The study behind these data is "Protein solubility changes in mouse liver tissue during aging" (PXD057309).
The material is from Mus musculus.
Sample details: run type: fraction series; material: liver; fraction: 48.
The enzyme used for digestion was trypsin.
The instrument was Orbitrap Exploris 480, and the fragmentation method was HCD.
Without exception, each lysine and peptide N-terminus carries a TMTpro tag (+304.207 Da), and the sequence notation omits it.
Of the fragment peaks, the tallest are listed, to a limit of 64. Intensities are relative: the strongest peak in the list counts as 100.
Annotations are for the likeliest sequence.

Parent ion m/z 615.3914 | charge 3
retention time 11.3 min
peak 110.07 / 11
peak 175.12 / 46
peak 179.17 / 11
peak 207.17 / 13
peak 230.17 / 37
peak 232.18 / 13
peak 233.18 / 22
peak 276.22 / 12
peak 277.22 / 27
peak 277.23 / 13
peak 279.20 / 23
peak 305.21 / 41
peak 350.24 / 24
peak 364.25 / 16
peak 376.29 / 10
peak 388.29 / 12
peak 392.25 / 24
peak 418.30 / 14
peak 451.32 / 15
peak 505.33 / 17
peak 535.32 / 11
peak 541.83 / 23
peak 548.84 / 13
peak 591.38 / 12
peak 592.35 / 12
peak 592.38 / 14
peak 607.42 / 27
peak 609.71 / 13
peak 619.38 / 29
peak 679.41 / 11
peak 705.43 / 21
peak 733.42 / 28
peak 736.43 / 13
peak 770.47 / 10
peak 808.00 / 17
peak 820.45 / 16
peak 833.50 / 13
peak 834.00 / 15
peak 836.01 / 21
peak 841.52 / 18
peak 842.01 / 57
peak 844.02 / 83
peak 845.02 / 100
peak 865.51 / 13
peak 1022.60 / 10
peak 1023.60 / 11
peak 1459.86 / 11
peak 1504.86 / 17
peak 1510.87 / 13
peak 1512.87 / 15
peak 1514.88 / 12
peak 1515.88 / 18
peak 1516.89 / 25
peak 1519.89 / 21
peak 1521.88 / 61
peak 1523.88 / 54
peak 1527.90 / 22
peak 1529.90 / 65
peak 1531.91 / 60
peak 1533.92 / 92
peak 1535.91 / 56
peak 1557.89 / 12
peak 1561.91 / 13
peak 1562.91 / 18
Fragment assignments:
- y1, 175.12
- tag ion, 305.21
- b1, 418.30
- y2, 607.42
- parent-NH3 3+, 609.71
- y6-NH3 2+, 705.43
- y4, 865.51
First choice: LKEEEKR
Est. probability: 90%
Also possible: none in contention
Formula: C63[13C]21H145N15[15N]6O23 | Theoretical neutral mass: 1843.1349 Da | Mass error: +9.5 ppm | Matched intensity: 11% | Backbone bonds with an ion: 4 of 6 | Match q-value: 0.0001 | Neutral mass: 1843.152 Da | Residues whose order the peaks leave open: K2-E3